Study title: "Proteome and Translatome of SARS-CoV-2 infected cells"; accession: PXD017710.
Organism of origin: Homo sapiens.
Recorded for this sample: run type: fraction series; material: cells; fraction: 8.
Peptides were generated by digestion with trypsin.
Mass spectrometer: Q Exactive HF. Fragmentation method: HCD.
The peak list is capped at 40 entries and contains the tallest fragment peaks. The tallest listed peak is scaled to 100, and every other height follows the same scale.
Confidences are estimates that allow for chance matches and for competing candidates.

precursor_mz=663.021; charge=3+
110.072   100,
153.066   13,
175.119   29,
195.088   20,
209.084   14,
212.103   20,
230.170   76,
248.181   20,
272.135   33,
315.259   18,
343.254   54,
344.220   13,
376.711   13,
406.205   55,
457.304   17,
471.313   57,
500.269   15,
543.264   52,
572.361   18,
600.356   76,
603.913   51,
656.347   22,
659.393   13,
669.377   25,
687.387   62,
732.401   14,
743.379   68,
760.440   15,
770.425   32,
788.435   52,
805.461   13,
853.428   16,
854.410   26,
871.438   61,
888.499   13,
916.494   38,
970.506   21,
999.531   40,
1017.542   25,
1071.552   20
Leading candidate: (+229.16)-LQESTQTVQSLHGSSR
Match probability: 99%
Modified residues: a TMT 6/10/11-plex tag on the N-terminus; Calculated monoisotopic mass: 1986.0333 Da; Explained intensity: 85%; From protein: Serine/threonine-protein kinase MRCK beta (CDC42BPB, Q9Y5S2); Residues: 461-476; Species: Homo sapiens; Order not shown by the fragments: G13-S15
Ion assignments:
y1	175.119
y4	406.205
y5	543.264
y5²⁺	272.135
y6	656.347
y7	743.379
y8	871.438
y9	970.506
y10	1071.552
b1	343.254
b2	471.313
b3	600.356
b4	687.387
b5	788.435
b6	916.494
b7	1017.542
y8-H2O	853.428
y8-NH3	854.410
b4-H2O	669.377
b5-H2O	770.425
b7-H2O	999.531
a1	315.259
a3	572.361
a4	659.393
a5	760.440
a6	888.499
int(HG)	195.088
H immonium	110.072
cleaved tag	230.170